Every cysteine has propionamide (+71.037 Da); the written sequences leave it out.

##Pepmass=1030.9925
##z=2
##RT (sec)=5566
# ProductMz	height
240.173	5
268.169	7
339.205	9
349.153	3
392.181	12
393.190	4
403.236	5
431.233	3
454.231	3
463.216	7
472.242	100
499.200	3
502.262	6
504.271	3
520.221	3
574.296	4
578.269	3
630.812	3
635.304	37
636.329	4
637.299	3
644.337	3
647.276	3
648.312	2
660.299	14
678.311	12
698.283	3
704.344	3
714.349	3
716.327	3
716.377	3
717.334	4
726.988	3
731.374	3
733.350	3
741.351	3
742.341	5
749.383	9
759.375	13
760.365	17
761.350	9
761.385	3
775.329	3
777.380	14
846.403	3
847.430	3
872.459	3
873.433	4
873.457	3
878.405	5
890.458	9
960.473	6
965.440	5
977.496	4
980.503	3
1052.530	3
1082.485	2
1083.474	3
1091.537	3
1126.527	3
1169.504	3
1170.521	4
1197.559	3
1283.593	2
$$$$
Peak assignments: 472.24 = y5 | 635.30 = y6 +Y | 392.18 = b3 +DLY | 463.22 = b4 +A | 678.31 = b6 +NT | 777.38 = b7 +V | 890.46 = b8 +L | 977.50 = b9 +S | 1091.54 = b11 +GG | 454.23 = y5-H2O | 660.30 = b6-H2O | 759.38 = b7-H2O | 872.46 = b8-H2O | 873.43 = b8-NH3 | 960.47 = b9-NH3 | 749.38 = a7 | 339.21 = int. PGIA | 349.15 = int. YAN | 873.46 = b8-H2O iso1
Rank 1: DLYANTVLSGGSTM(ox)YPGIAD (confidence 90%)
Calculated monoisotopic mass: 2059.9408 Da
Mass error: +14.4 ppm
Intensity explained: 61%
Bonds covered: 9 of 19
Protein match: Beta-actin-like protein 2 (ACTBL2, Q562R1)
Taxon: Homo sapiens
Precursor neutral mass: 2059.970 Da
Termini: one end was not made by the enzyme
Residues whose order the peaks leave open: D1-Y3, N5-T6, S12-M14, P16-D20

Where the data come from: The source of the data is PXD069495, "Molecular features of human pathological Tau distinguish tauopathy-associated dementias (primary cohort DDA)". Biological source: Homo sapiens. Sample details: material: cerebral cortex; clinical group: Alzheimer disease; extract: sarkosyl-insoluble fraction. Protein digestion was performed with trypsin. Instrument of acquisition: timsTOF Pro.